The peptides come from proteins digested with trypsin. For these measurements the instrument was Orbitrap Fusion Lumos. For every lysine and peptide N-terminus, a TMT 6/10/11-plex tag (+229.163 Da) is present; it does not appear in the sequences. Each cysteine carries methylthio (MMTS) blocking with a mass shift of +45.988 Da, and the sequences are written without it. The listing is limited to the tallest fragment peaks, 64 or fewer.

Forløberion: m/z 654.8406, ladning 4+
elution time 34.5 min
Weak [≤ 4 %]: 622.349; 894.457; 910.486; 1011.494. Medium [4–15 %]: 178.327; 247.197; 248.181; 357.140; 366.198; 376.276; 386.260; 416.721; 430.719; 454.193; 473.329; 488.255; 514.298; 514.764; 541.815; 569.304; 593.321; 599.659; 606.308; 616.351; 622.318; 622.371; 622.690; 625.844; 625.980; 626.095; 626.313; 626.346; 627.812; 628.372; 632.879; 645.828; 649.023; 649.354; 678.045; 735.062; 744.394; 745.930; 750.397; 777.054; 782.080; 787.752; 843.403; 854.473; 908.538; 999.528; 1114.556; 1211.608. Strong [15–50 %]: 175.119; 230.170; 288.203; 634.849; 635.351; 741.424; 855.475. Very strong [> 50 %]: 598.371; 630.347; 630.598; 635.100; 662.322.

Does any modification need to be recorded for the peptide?
Yes: phosphorylation on S10.

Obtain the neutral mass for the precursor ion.
2615.333 Da. Working: subtract the proton mass 1.00728 from the m/z, then multiply by 4.

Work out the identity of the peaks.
{"175.119": "y1", "230.170": "intact tag", "288.203": "y2", "366.198": "b4^2", "430.719": "b5^2", "488.255": "b2", "514.764": "b7^2", "598.371": "y9^2", "622.318": "internal S[+79.9663]PK", "625.980": "b12^3", "626.313": "b12^3+i", "627.812": "b9^2", "630.347": "p-98^4", "630.598": "p-98^4+i", "632.879": "y10-98^2", "662.322": "b10-98^2", "741.424": "y7", "745.930": "y12-98^2", "777.054": "b17^3", "843.403": "b5-17", "1011.494": "b7-17"}

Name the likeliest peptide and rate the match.
EESREPAPES[+79.9663]PKPAGVEIR - 99%

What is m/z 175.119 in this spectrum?
The signal at m/z 175.119 corresponds to y1, namely the last residue (R), charge 1+.

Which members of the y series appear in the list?
y1, y2, y7 and y9.